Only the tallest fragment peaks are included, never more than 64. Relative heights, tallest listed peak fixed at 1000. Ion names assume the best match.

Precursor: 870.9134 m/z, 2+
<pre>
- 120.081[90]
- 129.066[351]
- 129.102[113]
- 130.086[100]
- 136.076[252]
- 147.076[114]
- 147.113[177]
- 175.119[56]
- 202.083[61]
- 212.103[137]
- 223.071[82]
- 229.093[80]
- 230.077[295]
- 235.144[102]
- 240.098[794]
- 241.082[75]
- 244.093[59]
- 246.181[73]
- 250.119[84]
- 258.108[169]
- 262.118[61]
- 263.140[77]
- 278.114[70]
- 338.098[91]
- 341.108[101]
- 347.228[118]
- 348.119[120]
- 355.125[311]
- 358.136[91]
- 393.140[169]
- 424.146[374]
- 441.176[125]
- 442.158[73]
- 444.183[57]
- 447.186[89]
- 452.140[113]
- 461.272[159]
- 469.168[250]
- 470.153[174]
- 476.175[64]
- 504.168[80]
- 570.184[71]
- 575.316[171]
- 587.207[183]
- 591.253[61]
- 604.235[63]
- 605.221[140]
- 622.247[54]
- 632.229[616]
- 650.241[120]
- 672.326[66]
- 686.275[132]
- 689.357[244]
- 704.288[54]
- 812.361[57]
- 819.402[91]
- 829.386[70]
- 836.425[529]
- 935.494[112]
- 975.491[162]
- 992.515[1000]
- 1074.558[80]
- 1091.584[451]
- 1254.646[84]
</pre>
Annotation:
  147.113 y1+
  246.181 y2+
  347.228 y3+
  461.272 y4+
  575.316 y5+
  689.357 y6+
  836.425 y7+
  935.494 y8+
  992.515 y9+
  1091.584 y10+
  1254.646 y11+
  258.108 b2+
  650.241 b5+
  129.102 y1-H2O+
  130.086 y1-NH3+
  672.326 y6-NH3+
  819.402 y7-NH3+
  975.491 y9-NH3+
  1074.558 y10-NH3+
  240.098 b2-H2O+
  241.082 b2-NH3+
  355.125 b3-H2O+
  469.168 b4-H2O+
  470.153 b4-NH3+
  632.229 b5-H2O+
  622.247 a5+
  202.083 internal DN-CO
  229.093 internal NN
  230.077 internal DN
  235.144 internal YV-CO
  244.093 internal QD
  250.119 internal NY-CO
  262.118 internal FN
  263.140 internal YV
  278.114 internal NY
  358.136 internal QDN
  393.140 internal DNY
  444.183 internal NNNT
  120.081 immonium F
  136.076 immonium Y
Proposed peptide: EQDNYVGVFNNNTVK
Probability: 0.99
Competing matches: nothing close
Modified residues: none | Monoisotopic mass: 1739.8115 Da | Share of listed intensity explained: 74% | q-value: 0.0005 | Protein: Nucleolar protein 11 (LOC118272354, A0A9R0EMV1) | Protein's organism: Spodoptera frugiperda | Measured neutral mass: 1739.812 Da

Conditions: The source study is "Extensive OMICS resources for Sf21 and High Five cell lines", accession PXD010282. Organisms in this study: Spodoptera frugiperda and Trichoplusia ni. Conditions of this sample: strain: Sf21; material: cells; extract: tryptic peptides, high pH reversed-phase prefractionated; method: MaxQuant Andromeda peak list, HCD FTMS. For digestion, trypsin was used. Fragment m/z values are singly charged equivalents where a charge could be assigned, and as recorded otherwise.